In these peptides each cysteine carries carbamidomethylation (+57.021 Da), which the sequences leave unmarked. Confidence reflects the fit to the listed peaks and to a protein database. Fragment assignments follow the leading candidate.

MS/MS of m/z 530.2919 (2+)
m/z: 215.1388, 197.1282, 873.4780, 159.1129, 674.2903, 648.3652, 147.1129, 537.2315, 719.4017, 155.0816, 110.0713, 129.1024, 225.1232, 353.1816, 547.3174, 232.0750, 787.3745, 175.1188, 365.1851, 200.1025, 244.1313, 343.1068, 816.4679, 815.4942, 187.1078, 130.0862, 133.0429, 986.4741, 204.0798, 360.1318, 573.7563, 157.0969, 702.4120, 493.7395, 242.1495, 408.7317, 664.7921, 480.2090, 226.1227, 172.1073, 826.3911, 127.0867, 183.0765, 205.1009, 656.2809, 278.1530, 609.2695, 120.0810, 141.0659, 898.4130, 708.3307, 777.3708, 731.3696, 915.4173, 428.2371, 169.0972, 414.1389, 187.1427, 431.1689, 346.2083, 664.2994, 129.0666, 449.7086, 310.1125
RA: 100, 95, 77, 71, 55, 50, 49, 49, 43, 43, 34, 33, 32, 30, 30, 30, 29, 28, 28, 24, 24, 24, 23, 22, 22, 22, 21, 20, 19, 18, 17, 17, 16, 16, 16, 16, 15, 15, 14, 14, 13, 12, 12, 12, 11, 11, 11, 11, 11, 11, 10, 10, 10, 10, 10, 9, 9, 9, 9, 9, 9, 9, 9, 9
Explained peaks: 175.1188: y(1) +R; 547.3174: y(5); 648.3652: y(6) +T; 719.4017: y(7) +A; 816.4679: y(8) +P; 408.7317: y(8)^2; 873.4780: y(9) +G; 187.1078: b(2) +SV; 244.1313: b(3) +G; 428.2371: y(9)-18^2; 169.0972: b(2)-18; 226.1227: b(3)-18; 159.1129: a(2)
Sequence: SVGPATSLTAR
Probability correct: 99%
Mods: none; Chemical formula: C44H78N14O16; Error: -2.6 ppm; Bond coverage: 6 of 10; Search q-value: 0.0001; Protein match: Collagen alpha-1(VII) chain (COL7A1, A0AAA9TK71); Location: 401-411; Precursor neutral mass: 1058.569 Da

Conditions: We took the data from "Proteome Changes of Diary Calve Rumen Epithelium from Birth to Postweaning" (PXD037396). Species sampled: Bos taurus. Conditions of this sample: strain: Holstein; material: rumen epithelium. Enzyme used for proteolysis: trypsin. Spectra from Q Exactive HF, fragmentation method HCD.